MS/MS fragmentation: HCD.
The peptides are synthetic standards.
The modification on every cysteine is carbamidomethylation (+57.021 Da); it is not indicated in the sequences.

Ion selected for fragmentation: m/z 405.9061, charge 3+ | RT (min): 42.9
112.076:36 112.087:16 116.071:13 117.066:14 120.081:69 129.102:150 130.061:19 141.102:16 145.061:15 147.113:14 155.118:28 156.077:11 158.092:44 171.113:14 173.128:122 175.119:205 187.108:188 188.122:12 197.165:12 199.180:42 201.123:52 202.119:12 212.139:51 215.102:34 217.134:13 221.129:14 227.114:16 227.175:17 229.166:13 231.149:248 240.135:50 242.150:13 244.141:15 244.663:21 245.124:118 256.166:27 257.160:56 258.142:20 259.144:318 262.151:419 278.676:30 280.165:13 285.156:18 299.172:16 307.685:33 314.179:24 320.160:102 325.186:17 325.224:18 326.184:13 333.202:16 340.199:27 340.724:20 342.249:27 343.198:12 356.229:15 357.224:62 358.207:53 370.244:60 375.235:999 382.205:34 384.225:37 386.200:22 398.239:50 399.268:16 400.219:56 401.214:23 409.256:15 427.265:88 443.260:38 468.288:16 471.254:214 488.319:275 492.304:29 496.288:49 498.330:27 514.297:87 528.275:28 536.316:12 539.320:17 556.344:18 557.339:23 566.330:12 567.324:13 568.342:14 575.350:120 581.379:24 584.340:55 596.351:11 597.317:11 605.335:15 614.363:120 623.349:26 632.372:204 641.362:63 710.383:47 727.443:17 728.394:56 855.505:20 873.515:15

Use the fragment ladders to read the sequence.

Neutral mass 1214.696 Da (precursor m/z 405.9061, 3+).

y ladder, read from the C-terminal end, beginning with water plus a proton (19.018):
y1 175.119: +156.101 = R
y2 262.151: +87.032 = S
y3 375.235: +113.084 = L/I
y4 488.319: +113.084 = L/I
y5 575.350: +87.031 = S
y6 632.372: +57.022 = G
y 873.515: +241.143 = a gap, perhaps L/I + Q
Taking the last y ion from MH+ leaves 342.19 = a gap, perhaps R + W

b ladder as read from the N-terminus, with a proton (1.007) as the base:
b2 215.102: +214.095 = a gap, perhaps D + V
b3 343.198: +128.096 = K
b4 400.219: +57.021 = G
b5 471.254: +71.035 = A
b6 584.340: +113.086 = L/I
b7 641.362: +57.022 = G
b8 728.394: +87.032 = S

Putting the steps together: [gap 214.095]KGALGSLLSR. This is not a full sequence. Leu and Ile weigh the same, so both are written L.

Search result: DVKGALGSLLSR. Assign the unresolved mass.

DV weighs 214.095, for the gap of 214.095.
Its calculated mass is 1214.698 Da, and the precursor gives 1214.696.

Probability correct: 99%
Labelled peaks: 375.235 (y3); 262.151 (y2); 488.319 (y4); 471.254 (b5); 175.119 (y1); 632.372 (y6); 187.108 (a2); 173.128 (SL-CO internal); 575.350 (y5); 614.363 (y6-H2O); 245.124 (y2-NH3); 641.362 (b7); 357.224 (y3-H2O); 370.244 (KGAL internal); 400.219 (b4); 257.160 (KGA internal); 728.394 (b8); 584.340 (b6); 358.207 (y3-NH3); 201.123 (SL internal); 710.383 (b8-H2O); 158.092 (y1-NH3); 199.180 (LL-CO internal); 443.260 (a5); 382.205 (b4-H2O); 215.102 (b2); 307.685 (y6-H2O++); 492.304 (y10-H2O++); 623.349 (b7-H2O); 557.339 (y5-H2O); 244.663 (y4++); 855.505 (y9-H2O); 556.344 (a6); 727.443 (y7-H2O); 227.175 (LL internal); 325.186 (b3-H2O); 112.087 (immonium R-NH3); 299.172 (GALG internal); 873.515 (y9); 145.061 (GS internal); 244.141 (y2-H2O); 356.229 (VKGA internal); 171.113 (LG internal); 117.066 (GS-CO internal); 242.150 (GAL internal); 188.122 (y3++); 343.198 (b3); 566.330 (b6-H2O)